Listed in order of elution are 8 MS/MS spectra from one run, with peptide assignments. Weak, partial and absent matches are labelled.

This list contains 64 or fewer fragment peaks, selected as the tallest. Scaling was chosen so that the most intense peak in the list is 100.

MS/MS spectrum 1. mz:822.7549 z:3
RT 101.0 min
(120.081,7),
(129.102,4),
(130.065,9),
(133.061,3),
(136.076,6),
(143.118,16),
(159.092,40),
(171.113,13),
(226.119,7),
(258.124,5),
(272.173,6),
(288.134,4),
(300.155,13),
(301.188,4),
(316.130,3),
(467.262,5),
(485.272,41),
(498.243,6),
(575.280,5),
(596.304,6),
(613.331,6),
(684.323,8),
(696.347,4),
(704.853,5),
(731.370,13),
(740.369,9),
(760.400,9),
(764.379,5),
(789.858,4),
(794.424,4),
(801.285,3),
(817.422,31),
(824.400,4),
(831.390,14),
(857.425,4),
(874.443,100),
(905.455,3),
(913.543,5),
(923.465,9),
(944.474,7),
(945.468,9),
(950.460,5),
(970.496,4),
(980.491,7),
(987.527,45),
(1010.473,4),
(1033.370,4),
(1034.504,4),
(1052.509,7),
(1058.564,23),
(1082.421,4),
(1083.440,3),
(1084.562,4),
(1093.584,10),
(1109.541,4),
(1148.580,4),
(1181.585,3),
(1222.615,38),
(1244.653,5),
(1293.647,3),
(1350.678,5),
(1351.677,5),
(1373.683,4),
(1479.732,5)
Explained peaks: 301.188 = y3, 485.272 = y5, 613.331 = y6, 760.400 = y7, 817.422 = y8, 874.443 = y9, 987.527 = y10, 1058.564 = y11, 1244.653 = y12, 1373.683 = y13, 970.496 = y18++, 1148.580 = y21++, 171.113 = b2, 300.155 = b3, 980.491 = b9, 1222.615 = b11, 704.853 = b12++, 1479.732 = b13, 740.369 = b13++, 129.102 = y1-H2O, 467.262 = y5-H2O, 596.304 = y6-NH3, 731.370 = b13-H2O++, 143.118 = a2, 226.119 = int. N[-17.0265]K, 258.124 = int. WA, 288.134 = int. EW-CO, 316.130 = int. EW, 120.081 = F immonium, 159.092 = W immonium
What it could be:
1. AVEVQN[-17.0265]KPMIEWALGGFQPSGPK 60%
2. AVEVQ[-17.0265]NKPMIEWALGGFQPSGPK 10%
The peaks do not settle the modification site.

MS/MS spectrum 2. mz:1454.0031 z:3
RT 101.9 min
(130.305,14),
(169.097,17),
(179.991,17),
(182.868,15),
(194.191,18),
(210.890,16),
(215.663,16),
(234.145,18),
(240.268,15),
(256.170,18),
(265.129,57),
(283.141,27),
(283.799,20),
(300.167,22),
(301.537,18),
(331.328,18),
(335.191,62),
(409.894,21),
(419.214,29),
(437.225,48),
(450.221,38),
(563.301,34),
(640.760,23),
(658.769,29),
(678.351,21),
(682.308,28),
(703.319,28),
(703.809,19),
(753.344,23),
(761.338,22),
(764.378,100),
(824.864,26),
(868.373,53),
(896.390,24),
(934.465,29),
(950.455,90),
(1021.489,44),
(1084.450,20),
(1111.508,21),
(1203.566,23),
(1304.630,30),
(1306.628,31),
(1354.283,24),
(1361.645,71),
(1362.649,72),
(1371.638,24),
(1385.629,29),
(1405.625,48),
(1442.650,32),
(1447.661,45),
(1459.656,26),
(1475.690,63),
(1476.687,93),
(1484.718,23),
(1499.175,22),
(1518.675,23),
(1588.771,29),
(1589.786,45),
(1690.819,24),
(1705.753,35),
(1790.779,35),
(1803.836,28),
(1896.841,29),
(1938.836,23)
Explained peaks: 234.145 = y2, 335.191 = y3, 450.221 = y4, 563.301 = y5, 764.378 = y7, 950.455 = y8, 1021.489 = y9, 1304.630 = y11, 1361.645 = y12, 1475.690 = y13, 1588.771 = y14, 1476.687 = y27++, 703.809 = b12++, 1385.629 = b25++, 1499.175 = b27++, 1803.836 = y16-NH3, 1518.675 = b28-H2O++, 1447.661 = prec-NH3+++, 1362.649 = y12 13C, 1589.786 = y14 13C
What it could be:
1. NKHM[+15.9949]NADTDYSIAEAAFNK[+42.0106]GETAMTINGPWAWSNIDTSK isolated at M+2 85%
Elemental formula: C188H281N51O65S2 | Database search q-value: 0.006 | Taxon: Escherichia coli | Residues whose order the peaks leave open: N1-I12, A13-T25, P29-W30, S33-N34, S38-K39

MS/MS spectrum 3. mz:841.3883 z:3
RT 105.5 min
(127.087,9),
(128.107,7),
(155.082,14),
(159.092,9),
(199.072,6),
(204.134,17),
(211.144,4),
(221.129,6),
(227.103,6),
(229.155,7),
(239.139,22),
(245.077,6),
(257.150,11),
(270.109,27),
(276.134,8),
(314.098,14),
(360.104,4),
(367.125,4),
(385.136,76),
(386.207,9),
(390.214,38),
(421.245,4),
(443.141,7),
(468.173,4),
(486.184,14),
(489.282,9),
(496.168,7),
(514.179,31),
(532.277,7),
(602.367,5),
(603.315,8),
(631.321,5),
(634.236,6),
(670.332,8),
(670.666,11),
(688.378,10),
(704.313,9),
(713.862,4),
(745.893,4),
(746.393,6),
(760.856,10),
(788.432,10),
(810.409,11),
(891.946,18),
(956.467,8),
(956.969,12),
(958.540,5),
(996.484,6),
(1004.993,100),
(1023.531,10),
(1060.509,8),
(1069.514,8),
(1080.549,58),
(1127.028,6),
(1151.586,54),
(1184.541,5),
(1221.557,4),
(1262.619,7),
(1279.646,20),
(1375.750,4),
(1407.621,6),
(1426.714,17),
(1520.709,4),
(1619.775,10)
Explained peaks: 204.134 = y2, 390.214 = y3, 489.282 = y4, 602.367 = y5, 788.432 = y7, 958.540 = y9, 1375.750 = y13, 688.378 = y13++, 745.893 = y14++, 810.409 = y15++, 891.946 = y16++, 956.467 = y17++, 1004.993 = y18++, 1069.514 = y19++, 1127.028 = y20++, 1184.541 = y21++, 155.082 = b2, 270.109 = b3, 385.136 = b4, 514.179 = b5, 386.207 = y7-NH3++, 996.484 = y18-NH3++, 1060.509 = y19-H2O++, 367.125 = b4-H2O, 496.168 = b5-H2O, 127.087 = a2, 486.184 = a5, 227.103 = int. EP, 245.077 = int. DE, 360.104 = int. DDE, 634.236 = int. PEYED, 159.092 = W immonium, 746.393 = y14++ 13C, 956.969 = y17++ 13C
What it could be:
1. [+26.0157]-AGDDEPEYEDGRGFGIGELVWGK 80%

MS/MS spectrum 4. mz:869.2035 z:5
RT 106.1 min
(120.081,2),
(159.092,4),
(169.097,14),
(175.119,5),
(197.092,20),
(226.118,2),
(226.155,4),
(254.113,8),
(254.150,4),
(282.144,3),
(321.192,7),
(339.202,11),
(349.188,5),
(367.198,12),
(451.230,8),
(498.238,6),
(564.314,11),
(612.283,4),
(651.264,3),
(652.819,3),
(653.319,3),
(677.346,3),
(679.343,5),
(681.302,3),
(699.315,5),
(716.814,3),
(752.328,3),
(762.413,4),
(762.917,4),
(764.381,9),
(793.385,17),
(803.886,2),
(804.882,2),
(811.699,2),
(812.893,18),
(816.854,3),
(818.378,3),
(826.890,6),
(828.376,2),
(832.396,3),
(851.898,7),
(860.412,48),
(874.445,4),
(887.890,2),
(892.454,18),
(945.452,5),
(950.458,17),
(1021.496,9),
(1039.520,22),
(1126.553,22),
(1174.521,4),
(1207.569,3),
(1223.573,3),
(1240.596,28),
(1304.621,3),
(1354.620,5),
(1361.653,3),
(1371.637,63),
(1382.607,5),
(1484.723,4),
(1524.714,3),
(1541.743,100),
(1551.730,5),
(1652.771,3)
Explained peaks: no ion series assigned
What it could be: unidentified

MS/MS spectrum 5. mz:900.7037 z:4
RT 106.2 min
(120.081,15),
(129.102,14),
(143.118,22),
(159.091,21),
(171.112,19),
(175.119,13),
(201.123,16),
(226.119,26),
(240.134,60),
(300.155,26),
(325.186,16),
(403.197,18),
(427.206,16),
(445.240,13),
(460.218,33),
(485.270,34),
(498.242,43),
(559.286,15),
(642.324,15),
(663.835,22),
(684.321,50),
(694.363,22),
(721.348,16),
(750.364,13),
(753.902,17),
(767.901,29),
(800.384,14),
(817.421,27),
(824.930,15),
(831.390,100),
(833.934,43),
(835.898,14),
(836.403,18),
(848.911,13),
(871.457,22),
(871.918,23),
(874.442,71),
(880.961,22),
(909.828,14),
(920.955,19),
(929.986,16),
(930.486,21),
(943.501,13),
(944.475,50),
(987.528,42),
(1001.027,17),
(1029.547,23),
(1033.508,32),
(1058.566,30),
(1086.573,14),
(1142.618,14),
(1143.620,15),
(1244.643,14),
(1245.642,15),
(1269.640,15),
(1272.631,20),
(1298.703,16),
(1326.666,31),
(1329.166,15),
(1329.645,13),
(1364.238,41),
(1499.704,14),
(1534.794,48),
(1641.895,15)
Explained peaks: 175.119 = y1, 427.206 = y3, 498.242 = y4, 684.321 = y5, 831.390 = y6, 944.475 = y7, 1269.640 = y10, 1326.666 = y11, 663.835 = y11++, 721.348 = y12++, 800.384 = y14++, 835.898 = y15++, 920.955 = y17++, 1033.508 = y19++, 201.123 = b2, 694.363 = b12++, 1534.794 = b13, 767.901 = b13++, 929.986 = b16++, 1001.027 = b18++, 871.457 = b15-H2O++, 143.118 = int. VA-CO, 171.112 = int. VA, 226.119 = int. PQ, 325.186 = int. PQV, 120.081 = F immonium, 159.091 = W immonium, 836.403 = y15++ 13C, 930.486 = b16++ 13C
What it could be:
1. VTVE[-18.0106]HPDKLEEKFPQVAATGDGPDIIFWAHDR 20%
2. VTVEHPDKLE[-18.0106]EKFPQVAATGDGPDIIFWAHDR 20%
3. VTVEHPDKLEE[-18.0106]KFPQVAATGDGPDIIFWAHDR 20%
4. VTVEHPD[-18.0106]KLEEKFPQVAATGDGPDIIFWAHDR 20%
The peaks do not settle the modification site.
Taxon: Escherichia coli

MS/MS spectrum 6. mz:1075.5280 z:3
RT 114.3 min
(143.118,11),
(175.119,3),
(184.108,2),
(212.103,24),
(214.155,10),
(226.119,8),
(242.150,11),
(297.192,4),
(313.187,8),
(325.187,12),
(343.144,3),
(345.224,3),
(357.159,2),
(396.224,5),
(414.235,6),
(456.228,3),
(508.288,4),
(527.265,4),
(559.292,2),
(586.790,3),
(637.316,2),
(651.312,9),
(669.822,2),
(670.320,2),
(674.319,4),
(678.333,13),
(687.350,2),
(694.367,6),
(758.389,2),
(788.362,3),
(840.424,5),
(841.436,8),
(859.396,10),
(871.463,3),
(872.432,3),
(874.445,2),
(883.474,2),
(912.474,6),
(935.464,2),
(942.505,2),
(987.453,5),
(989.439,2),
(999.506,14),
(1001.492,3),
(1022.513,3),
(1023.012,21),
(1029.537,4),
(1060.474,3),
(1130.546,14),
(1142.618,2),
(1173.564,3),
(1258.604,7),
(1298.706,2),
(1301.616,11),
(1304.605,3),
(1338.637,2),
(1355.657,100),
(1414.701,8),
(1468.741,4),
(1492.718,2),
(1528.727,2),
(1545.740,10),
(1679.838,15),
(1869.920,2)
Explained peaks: 175.119 = y1, 345.224 = y3, 508.288 = y4, 694.367 = y5, 841.436 = y6, 912.474 = y7, 999.506 = y8, 1130.546 = y9, 1258.604 = y10, 1355.657 = y11, 678.333 = y11++, 1468.741 = y12, 1679.838 = y14, 840.424 = y14++, 242.150 = b2, 313.187 = b3, 414.235 = b4, 674.319 = b6, 788.362 = b7, 859.396 = b8, 987.453 = b9, 586.790 = b11++, 1301.616 = b12, 651.312 = b12++, 1414.701 = b13, 1545.740 = b14, 1869.920 = b17, 935.464 = b17++, 1338.637 = y11-NH3, 669.822 = y11-NH3++, 396.224 = b4-H2O, 527.265 = b5-H2O, 1528.727 = b14-NH3, 143.118 = a1, 214.155 = a2, 184.108 = int. PN-CO, 212.103 = int. PN, 226.119 = int. PQ, 325.187 = int. PNI, 343.144 = int. MPN, 357.159 = int. PQM, 456.228 = int. IMPN, 670.320 = y11-NH3++ 13C
What it could be:
1. [+57.0215]-IAATMENAQKGEIMPNIPQMSAFWYAVR 70%

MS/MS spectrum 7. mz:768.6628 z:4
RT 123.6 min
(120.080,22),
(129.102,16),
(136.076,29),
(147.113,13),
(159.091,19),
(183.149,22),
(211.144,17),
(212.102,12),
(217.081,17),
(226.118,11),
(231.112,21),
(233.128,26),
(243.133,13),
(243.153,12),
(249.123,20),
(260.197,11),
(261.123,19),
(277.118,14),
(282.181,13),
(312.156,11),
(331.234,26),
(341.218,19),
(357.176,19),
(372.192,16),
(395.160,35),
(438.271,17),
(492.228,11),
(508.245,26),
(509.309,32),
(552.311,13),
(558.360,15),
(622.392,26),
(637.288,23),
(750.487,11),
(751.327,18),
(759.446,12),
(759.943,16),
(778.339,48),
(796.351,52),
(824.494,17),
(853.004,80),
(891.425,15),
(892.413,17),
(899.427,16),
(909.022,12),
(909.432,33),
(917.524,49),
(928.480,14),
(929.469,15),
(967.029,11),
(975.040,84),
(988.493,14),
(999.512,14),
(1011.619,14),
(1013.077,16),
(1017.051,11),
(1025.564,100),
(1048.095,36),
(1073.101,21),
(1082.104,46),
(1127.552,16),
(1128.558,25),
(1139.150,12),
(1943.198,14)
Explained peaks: 147.113 = y1, 260.197 = y2, 331.234 = y3, 558.360 = y6, 1011.619 = y10, 824.494 = y16++, 853.004 = y17++, 917.524 = y18++, 975.040 = y19++, 1025.564 = y20++, 1082.104 = y21++, 277.118 = b2, 796.351 = b6, 909.432 = b7, 129.102 = y1-H2O, 1017.051 = y20-NH3++, 1073.101 = y21-H2O++, 372.192 = b3-H2O, 778.339 = b6-H2O, 891.425 = b7-H2O, 892.413 = b7-NH3, 249.123 = a2, 183.149 = int. PL-CO, 211.144 = int. PL, 217.081 = int. TD, 243.133 = int. LE, 341.218 = int. LGAV, 357.176 = int. LEN, 438.271 = int. PLGAV, 509.309 = int. PLGAVA, 120.080 = F immonium, 136.076 = Y immonium
What it could be:
1. EFLENYLLTDEGLE[-18.0106]AVNKDKPLGAVALK 35%

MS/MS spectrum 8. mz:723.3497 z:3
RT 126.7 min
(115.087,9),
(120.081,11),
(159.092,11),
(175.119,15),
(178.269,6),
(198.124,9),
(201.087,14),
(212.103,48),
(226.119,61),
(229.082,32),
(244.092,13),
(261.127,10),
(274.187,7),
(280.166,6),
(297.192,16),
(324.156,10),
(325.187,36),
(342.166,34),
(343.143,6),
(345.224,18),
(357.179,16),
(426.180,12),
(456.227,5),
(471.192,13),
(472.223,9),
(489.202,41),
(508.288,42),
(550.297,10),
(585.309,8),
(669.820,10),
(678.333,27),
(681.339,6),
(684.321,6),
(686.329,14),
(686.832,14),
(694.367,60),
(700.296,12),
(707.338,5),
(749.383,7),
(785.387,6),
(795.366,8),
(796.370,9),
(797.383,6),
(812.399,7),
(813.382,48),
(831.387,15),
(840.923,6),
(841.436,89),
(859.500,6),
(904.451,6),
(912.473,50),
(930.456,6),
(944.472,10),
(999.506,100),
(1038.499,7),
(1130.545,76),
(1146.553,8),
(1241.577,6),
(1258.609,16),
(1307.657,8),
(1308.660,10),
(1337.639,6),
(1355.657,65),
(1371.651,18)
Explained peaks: 175.119 = y1, 274.187 = y2, 345.224 = y3, 508.288 = y4, 694.367 = y5, 841.436 = y6, 912.473 = y7, 999.506 = y8, 1130.545 = y9, 1258.609 = y10, 1355.657 = y11, 678.333 = y11++, 229.082 = b2, 342.166 = b3, 489.202 = b4, 700.296 = b6, 813.382 = b7, 1038.499 = b9, 1241.577 = y10-NH3, 1337.639 = y11-H2O, 669.820 = y11-NH3++, 324.156 = b3-H2O, 471.192 = b4-H2O, 749.383 = b7-CH4SO, 795.366 = b7-H2O, 201.087 = a2, 785.387 = a7, 198.124 = int. PQ-CO, 212.103 = int. PN, 226.119 = int. PQ, 261.127 = int. IM[+15.9949], 325.187 = int. PNI, 472.223 = int. IM[+15.9949]PN, 550.297 = int. PNIPQ, 681.339 = int. PNIPQM, 120.081 = F immonium, 159.092 = W immonium, 796.370 = b7-H2O 13C
What it could be:
1. [+42.0106]-GEIM[+15.9949]PNIPQMSAFWYAVR 75%

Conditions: Species sampled: Homo sapiens. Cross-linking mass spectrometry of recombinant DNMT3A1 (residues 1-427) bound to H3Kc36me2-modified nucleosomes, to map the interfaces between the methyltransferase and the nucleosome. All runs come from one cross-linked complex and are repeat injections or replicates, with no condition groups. Sample conditions: material: recombinant DNMT3A1 (1-427) in complex with H3Kc36me2 nucleosomes; treatment: EDC/sulfo-NHS cross-linking; extract: gel bands above DNMT3A1 1-427, tryptic digest. Proteolysis was carried out with trypsin. Source instrument: Orbitrap Fusion Lumos.